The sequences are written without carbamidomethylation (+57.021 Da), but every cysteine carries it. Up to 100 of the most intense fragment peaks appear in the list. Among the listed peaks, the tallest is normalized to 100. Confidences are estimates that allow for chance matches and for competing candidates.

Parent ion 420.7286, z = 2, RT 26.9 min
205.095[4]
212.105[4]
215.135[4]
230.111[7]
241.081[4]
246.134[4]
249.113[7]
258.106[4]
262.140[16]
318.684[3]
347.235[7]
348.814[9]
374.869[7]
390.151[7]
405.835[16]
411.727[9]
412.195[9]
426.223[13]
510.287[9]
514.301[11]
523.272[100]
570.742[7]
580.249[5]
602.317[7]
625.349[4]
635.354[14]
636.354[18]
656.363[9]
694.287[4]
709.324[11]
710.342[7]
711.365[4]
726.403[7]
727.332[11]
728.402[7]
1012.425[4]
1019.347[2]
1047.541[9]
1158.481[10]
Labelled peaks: {"205.095": "b_2", "262.140": "y_4^2+", "318.684": "y_5^2+", "411.727": "prec-18^2+", "426.223": "y_3", "523.272": "y_4", "636.354": "y_5"}
Candidates:
1) GFIPNHR: 0.80

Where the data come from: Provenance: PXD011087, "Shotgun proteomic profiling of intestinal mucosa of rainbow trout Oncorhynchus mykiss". The biological material was derived from Oncorhynchus mykiss. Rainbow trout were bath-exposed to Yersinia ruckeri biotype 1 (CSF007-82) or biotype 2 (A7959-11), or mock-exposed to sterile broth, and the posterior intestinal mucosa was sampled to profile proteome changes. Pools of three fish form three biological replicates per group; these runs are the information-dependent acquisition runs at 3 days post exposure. Conditions of this sample: material: posterior intestinal mucosa; treatment: mock exposure (sterile tryptic soya broth); time: 3 days post exposure; extract: FASP tryptic digest. Protease: trypsin. The spectra were recorded on TripleTOF 5600.